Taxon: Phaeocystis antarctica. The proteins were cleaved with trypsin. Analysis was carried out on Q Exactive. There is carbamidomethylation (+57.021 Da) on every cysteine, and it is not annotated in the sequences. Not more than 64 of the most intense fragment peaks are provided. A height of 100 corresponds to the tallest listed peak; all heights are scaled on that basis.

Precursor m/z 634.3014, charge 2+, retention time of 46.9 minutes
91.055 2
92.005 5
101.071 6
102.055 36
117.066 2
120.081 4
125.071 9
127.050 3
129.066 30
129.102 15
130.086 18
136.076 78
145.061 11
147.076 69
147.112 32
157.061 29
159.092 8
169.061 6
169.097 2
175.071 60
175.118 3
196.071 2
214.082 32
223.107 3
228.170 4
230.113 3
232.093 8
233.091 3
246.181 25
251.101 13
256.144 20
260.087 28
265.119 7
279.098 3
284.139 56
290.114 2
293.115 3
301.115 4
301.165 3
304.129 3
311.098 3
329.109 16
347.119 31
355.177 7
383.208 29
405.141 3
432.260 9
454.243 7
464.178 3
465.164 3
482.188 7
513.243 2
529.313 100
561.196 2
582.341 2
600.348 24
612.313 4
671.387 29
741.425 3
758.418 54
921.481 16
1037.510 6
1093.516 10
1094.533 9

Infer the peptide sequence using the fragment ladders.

With a charge of 2+, the precursor at m/z 634.3014 amounts to 1266.588 Da as a neutral molecule.

From a start of water plus a proton (19.018), the y ions read from the C-terminal end:
y1 147.112: +128.094 = K
y2 246.181: +99.069 = V
y3 432.260: +186.079 = W
y4 529.313: +97.053 = P
y5 600.348: +71.035 = A
y6 671.387: +71.039 = A
y7 758.418: +87.031 = S
y8 921.481: +163.063 = Y
Remainder from the last y ion to MH+: 346.11 = a gap, perhaps C(+57.02) + W

b series, read from the N-terminus, beginning at a proton (1.007):
b2 175.071: +174.064 = tentatively S + S
b3 232.093: +57.022 = G
b4 347.119: +115.026 = D

So far the sequence reads {174.064}GDYSAAPWVK, with masses in place of the unread parts.

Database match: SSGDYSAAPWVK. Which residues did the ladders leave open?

- SS: calculated 174.064, observed 174.064
The peptide's calculated mass is 1266.588 Da.

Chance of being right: 99%
Labelled peaks:
  529.31 y4
  136.08 Imm-Y
  147.08 a2
  175.07 b2
  284.14 internal PW
  758.42 y7
  214.08 b3-H2O
  147.11 y1
  347.12 b4
  383.21 internal PWV
  671.39 y6
  157.06 b2-H2O
  260.09 internal SGD
  246.18 y2
  600.35 y5
  256.14 internal PW-CO
  130.09 y1-NH3
  921.48 y8
  329.11 b4-H2O
  129.10 y1-H2O
  251.10 internal YS
  145.06 internal SG
  432.26 y3
  232.09 b3
  159.09 Imm-W
  454.24 internal APWV
  355.18 internal APW
  228.17 y2-H2O
  230.11 internal SAA
  233.09 internal YS-H2O
  127.05 internal SG-H2O
  279.10 internal DY
  223.11 internal YS-CO
  169.10 internal AP
  117.07 internal SG-CO